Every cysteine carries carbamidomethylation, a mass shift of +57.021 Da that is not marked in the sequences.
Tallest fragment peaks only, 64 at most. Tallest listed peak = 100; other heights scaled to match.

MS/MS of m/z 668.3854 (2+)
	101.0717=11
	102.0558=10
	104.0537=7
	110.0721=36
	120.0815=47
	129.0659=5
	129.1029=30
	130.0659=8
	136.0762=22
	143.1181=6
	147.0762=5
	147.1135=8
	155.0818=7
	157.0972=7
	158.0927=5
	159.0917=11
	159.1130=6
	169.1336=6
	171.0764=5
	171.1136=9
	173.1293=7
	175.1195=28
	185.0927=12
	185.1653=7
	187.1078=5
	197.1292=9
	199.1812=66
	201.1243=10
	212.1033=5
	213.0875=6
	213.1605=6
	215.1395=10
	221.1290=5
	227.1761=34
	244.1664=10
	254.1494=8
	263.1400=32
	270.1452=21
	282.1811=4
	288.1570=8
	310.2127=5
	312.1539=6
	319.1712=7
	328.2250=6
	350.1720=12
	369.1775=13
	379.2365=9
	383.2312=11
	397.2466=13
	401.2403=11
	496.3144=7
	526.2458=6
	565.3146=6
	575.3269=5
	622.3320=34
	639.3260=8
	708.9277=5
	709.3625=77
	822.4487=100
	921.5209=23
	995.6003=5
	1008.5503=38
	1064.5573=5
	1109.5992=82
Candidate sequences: {"LITSVLSGFVSGR": 0.99}
Mods: none
Calculated monoisotopic mass: 1334.7558 Da
Precursor error: +0.3 ppm
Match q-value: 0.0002
Species: Streptomyces rimosus
Neutral mass: 1334.756 Da
Order taken from the database: F9-V10, S11-G12
Peak identities:
- F immonium, 120.0815
- y1-NH3+, 158.0927
- int SV-CO, 159.1130
- int LS-CO, 173.1293
- y1+, 175.1195
- int VL-CO, 185.1653
- int SV, 187.1078
- int IT-H2O, 197.1292
- a2+, 199.1812
- int LS, 201.1243
- int VL, 213.1605
- int IT, 215.1395
- b2+, 227.1761
- int TSV-H2O, 270.1452
- int TSV, 288.1570
- b3-H2O+, 310.2127
- y3+, 319.1712
- b3+, 328.2250
- b4-H2O+, 397.2466
- int ITSV, 401.2403
- b5-H2O+, 496.3144
- y5+, 565.3146
- y6+, 622.3320
- y7+, 709.3625
- y8+, 822.4487
- y9+, 921.5209
- y10+, 1008.5503
- y11+, 1109.5992

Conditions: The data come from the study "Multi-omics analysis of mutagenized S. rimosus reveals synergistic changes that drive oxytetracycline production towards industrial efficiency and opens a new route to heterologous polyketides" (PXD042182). The sample was taken from Streptomyces rimosus subsp. rimosus. Enzymatic digestion was performed using trypsin. The instrument used was Q Exactive HF. Where isotope peaks gave a fragment's charge, it was converted to its singly charged m/z.